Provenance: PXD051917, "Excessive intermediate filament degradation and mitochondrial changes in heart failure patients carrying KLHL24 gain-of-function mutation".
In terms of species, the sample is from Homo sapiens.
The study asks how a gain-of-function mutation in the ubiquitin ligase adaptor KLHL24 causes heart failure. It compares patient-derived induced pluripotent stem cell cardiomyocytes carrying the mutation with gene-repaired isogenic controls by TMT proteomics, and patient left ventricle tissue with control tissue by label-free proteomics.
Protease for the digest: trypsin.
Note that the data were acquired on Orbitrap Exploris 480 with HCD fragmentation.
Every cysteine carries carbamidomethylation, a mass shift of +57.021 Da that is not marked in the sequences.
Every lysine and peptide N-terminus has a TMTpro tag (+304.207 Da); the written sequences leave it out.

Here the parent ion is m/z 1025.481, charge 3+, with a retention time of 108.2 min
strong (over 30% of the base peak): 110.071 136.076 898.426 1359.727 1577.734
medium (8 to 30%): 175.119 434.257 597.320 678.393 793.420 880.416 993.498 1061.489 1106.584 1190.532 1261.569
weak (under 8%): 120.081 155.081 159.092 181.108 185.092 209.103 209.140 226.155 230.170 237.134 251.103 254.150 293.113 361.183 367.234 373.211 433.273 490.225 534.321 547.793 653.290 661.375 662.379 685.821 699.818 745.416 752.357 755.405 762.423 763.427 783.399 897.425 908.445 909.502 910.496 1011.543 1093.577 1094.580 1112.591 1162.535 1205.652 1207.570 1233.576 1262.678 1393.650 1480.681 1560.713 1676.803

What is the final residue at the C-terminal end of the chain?
That is arginine (R).

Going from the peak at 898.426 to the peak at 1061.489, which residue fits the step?
The gap comes to 163.063. The residue that fits is tyrosine (Y), residue mass 163.063.

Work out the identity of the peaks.
110.071 immonium H, 898.426 b4, 136.076 immonium Y, 1577.734 y13, 1261.569 b7, 1190.532 b6, 678.393 y5, 175.119 y1, 880.416 b4-H2O, 1061.489 b5, 597.320 b2, 793.420 y6, 434.257 b1, 1207.570 y10, 783.399 b3, 159.092 immonium W, 181.108 AH-CO internal, 209.140 HV-CO internal, 293.113 YE internal, 699.818 b8(2+), 209.103 AH internal, 185.092 PS internal, 1560.713 y13-NH3, 1480.681 y12, 1393.650 y11, 1162.535 a6, 1233.576 a7, 908.445 y7, 237.134 HV internal, 755.405 a3, 1676.803 y14

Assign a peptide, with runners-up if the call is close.
EYWDYEAHVPSWGNQDDYQLVR
Confidence in the match: 0.99

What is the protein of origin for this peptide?
Casein kinase II subunit alpha' (CSNK2A2, P19784), residues 23 to 44.

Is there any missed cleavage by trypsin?
There are none.